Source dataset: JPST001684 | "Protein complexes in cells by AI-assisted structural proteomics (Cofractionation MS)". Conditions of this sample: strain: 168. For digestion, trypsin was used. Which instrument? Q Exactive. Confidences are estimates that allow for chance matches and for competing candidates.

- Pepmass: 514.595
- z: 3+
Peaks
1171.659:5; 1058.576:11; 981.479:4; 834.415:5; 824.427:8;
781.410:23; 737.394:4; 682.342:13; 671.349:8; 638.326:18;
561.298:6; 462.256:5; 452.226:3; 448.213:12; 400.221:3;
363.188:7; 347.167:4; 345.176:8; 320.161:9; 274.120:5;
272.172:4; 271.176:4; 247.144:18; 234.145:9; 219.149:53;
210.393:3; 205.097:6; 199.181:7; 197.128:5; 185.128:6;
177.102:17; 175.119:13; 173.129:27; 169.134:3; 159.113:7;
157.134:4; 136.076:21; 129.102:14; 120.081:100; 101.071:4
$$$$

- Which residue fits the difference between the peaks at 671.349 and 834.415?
  The step is 163.066; tyrosine (Y) has residue mass 163.063 and matches it.

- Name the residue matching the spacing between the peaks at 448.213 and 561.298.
  The spacing comes out at 113.085. That corresponds to leucine or isoleucine (L/I), residue mass 113.084.

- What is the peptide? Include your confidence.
  TQIRGDYFLTGDR (confidence 99%)

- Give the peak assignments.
  101.071 is imm Q | 120.081 is imm F | 136.076 is imm Y | 175.119 is y1 | 347.167 is y3 | 448.213 is y4 | 561.298 is y5 | 671.349 is b6 | 834.415 is b7 | 981.479 is b8